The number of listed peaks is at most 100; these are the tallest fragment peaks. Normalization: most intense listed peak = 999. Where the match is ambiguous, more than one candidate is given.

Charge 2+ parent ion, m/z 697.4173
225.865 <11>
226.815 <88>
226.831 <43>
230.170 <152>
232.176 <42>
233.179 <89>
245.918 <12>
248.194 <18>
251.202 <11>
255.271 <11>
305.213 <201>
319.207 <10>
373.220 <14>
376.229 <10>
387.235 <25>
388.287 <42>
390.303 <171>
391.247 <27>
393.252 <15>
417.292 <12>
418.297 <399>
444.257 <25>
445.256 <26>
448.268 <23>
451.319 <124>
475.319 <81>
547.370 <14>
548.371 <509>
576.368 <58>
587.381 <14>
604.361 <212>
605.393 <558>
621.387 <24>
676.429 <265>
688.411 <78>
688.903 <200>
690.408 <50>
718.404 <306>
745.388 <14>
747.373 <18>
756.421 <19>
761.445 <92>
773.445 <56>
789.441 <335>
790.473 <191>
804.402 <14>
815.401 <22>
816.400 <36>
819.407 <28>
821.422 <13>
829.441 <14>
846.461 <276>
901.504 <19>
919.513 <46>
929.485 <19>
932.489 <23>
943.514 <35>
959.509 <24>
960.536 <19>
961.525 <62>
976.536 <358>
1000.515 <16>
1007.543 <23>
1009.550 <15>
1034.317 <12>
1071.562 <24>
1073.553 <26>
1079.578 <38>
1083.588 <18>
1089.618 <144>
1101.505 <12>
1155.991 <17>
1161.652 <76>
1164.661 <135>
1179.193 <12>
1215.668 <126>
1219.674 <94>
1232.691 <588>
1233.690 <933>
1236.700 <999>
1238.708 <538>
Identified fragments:
| m/z | ion |
|---|---|
| 305.213 | whole tag |
| 390.303 | a1 |
| 418.297 | b1 |
| 451.319 | y1 |
| 475.319 | b2 |
| 548.371 | y2 |
| 576.368 | a3 |
| 587.381 | y3-H2O |
| 604.361 | b3 |
| 605.393 | y3 |
| 676.429 | y4 |
| 688.411 | p-H2O++ |
| 688.903 | p-NH3++ |
| 690.408 | a4 |
| 718.404 | b4 |
| 761.445 | a5 |
| 773.445 | y5-NH3 |
| 789.441 | b5 |
| 790.473 | y5 |
| 829.441 | b6-NH3 |
| 846.461 | b6 |
| 901.504 | y6-H2O |
| 919.513 | y6 |
| 943.514 | b7 |
| 959.509 | y7-NH3 |
| 976.536 | y7 |
Interpretation: (tmtpro)-LGENAGPK(tmtpro) (confident, 99%)
Mods: a TMTpro tag on the N-terminus and a TMTpro tag on K8; Calculated mass: 1392.8222 Da; Mass error: -1.6 ppm; Intensity explained: 49%; Source protein: Energy-dependent translational throttle protein EttA (ettA, Q6MNC7); Organism: Bdellovibrio bacteriovorus

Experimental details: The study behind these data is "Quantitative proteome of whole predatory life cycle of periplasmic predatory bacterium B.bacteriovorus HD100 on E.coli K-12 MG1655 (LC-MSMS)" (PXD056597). This one is from Bdellovibrio bacteriovorus HD100. Conditions of this sample: strain: HD100 and K-12 MG1655; material: cell pellet; genotype: wild type; medium: Ca/HEPES buffer. Enzymatic digestion was performed using trypsin. The instrument used was Orbitrap Fusion Lumos.